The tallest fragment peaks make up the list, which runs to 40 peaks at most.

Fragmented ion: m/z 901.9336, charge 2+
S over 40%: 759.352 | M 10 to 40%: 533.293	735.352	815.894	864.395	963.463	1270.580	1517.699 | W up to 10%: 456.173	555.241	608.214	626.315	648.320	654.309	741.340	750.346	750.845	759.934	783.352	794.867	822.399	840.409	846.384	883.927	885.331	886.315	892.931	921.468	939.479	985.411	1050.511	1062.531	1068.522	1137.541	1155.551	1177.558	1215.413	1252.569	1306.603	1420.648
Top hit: ATLPNEDVVESDPSTTK (almost certain)
PTMs: none; Share of listed intensity explained: 93%; Cleavages seen: 11 of 16; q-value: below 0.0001; Observed mass: 1801.853 Da
Ions assigned: y5 at 533.293 | y6 at 648.320 | y7 at 735.352 | y8 at 864.395 | y9 at 963.463 | y10 at 1062.531 | y11 at 1177.558 | y12 at 1306.603 | y13 at 1420.648 | y14 at 1517.699 | y14^2+ at 759.352 | y15^2+ at 815.894 | b6 at 626.315 | b7 at 741.340 | b8 at 840.409 | b9 at 939.479 | b10 at 1068.522 | b11 at 1155.551 | b12 at 1270.580 | y8-H2O at 846.384 | y14-H2O^2+ at 750.346 | y14-NH3^2+ at 750.845 | b8-H2O at 822.399 | b9-H2O at 921.468 | b10-H2O at 1050.511 | b11-H2O at 1137.541 | b12-H2O at 1252.569 | prec-H2O^2+ at 892.931 | internal-PNED at 456.173 | internal-PNEDV at 555.241 | internal-PNEDVV at 654.309

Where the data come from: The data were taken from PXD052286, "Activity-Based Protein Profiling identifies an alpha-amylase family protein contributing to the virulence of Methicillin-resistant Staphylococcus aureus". The specimen is from Staphylococcus aureus. Sample conditions: strain: USA300 JE2; material: cells; medium: tryptic soy agar with 100 mM MgCl2; time: 24 h growth; extract: streptavidin enrichment of probe-labelled proteins. The protein sample was treated with trypsin for digestion. Peptides were fragmented with CID and the spectra were recorded on LTQ Orbitrap.